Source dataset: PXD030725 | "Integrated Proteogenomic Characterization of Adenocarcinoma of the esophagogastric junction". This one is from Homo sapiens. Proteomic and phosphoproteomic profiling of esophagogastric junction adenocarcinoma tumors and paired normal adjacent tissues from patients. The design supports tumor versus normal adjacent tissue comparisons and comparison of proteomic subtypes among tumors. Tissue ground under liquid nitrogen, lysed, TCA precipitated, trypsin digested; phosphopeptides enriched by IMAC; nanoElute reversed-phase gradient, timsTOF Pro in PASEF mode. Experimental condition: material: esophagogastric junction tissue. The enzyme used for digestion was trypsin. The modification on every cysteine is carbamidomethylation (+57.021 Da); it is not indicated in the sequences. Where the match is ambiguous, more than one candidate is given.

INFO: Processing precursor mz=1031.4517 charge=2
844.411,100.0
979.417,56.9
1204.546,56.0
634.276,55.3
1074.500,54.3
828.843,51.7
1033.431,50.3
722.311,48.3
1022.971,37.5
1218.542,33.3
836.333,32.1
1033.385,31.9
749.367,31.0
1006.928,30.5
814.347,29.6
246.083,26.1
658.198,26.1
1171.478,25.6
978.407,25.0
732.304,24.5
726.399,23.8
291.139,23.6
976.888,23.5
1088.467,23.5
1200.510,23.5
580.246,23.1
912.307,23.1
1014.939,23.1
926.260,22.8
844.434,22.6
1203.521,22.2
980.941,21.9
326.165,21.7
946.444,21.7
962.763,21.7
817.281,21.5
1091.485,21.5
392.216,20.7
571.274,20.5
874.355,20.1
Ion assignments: no assignments
Sequence: none found